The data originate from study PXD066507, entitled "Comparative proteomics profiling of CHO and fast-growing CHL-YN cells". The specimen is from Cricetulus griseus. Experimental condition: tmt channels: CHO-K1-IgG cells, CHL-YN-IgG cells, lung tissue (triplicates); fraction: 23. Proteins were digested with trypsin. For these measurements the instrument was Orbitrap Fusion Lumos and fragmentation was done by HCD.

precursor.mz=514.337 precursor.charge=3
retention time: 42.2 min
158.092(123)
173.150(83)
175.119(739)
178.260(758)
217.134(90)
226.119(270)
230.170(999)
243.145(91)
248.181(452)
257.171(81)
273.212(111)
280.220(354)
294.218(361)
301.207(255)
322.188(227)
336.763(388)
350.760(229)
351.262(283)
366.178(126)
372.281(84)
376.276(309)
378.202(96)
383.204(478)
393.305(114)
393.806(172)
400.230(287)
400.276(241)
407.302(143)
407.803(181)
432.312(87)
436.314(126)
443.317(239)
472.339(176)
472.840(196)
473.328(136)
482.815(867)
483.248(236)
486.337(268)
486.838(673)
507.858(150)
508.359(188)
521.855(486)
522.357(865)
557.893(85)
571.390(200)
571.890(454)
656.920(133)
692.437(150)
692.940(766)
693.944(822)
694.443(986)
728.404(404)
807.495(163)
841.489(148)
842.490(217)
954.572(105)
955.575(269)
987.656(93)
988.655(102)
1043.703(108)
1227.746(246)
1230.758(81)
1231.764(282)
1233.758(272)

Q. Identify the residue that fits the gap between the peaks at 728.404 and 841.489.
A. For a gap of 113.085, the match is leucine or isoleucine (L/I), with residue mass 113.084.

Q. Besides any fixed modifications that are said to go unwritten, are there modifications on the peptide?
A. Yes: a TMT 6/10/11-plex tag on the N-terminus and a TMT 6/10/11-plex tag on K1.

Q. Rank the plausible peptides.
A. [TMT6plex]-K[TMT6plex]LIGTAVPQR (firm, 99%)

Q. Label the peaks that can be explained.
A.
* 158.092 = y1-17
* 175.119 = y1
* 230.170 = tag ion
* 294.218 = b1(2+)
* 350.760 = b2(2+)
* 383.204 = y3-17
* 400.230 = y3
* 407.302 = b3(2+)
* 486.337 = b5(2+)
* 521.855 = b6(2+)
* 571.390 = b7(2+)
* 728.404 = y7
* 841.489 = y8
* 954.572 = y9